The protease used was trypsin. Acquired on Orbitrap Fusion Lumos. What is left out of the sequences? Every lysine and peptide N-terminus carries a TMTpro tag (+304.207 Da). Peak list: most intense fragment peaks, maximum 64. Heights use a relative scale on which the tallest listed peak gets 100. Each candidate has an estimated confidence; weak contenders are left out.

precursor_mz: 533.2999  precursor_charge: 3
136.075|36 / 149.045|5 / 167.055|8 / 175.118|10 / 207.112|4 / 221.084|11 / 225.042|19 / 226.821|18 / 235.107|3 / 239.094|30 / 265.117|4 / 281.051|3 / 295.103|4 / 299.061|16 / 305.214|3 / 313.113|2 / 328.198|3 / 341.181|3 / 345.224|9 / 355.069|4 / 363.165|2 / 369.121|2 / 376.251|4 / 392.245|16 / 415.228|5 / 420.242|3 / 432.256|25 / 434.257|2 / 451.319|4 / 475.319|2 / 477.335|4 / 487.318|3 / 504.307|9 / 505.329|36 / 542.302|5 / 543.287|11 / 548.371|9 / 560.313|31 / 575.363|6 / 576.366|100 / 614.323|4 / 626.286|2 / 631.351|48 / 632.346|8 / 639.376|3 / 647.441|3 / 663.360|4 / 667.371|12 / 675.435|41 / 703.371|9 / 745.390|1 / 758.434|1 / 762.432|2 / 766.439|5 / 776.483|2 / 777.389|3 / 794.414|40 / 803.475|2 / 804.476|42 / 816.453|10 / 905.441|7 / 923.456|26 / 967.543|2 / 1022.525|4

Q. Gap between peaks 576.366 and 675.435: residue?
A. Gap: 99.069 | Match: valine (V) | Residue mass: 99.068

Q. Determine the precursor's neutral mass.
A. The m/z less the proton mass (1.00728), all multiplied by 3, is 1596.878 Da.

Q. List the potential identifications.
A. SLAVEYAQSGIR
Assignment confidence: very high

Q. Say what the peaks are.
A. {"y1": 175.118, "y3": 345.224, "y4": 432.256, "y5": 560.313, "y6": 631.351, "y7": 794.414, "y8": 923.456, "y9": 1022.525, "b1": 392.245, "b2": 505.329, "b3": 576.366, "b4": 675.435, "b5": 804.476, "b6": 967.543, "y3-NH3": 328.198, "y4-NH3": 415.228, "y5-H2O": 542.302, "y5-NH3": 543.287, "y6-NH3": 614.323, "y7-NH3": 777.389, "y8-H2O": 905.441, "b2-H2O": 487.318, "a2": 477.335, "a3": 548.371, "a4": 647.441, "a5": 776.483, "internal YA-CO": 207.112, "internal YA": 235.107, "internal YAQ": 363.165, "immonium Y": 136.075, "cleaved tag": 305.214}

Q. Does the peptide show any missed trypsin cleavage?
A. No missed sites.

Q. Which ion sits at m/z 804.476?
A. The ion at m/z 804.476 is b5, corresponding to the first 5 residues (SLAVE), charge 1+.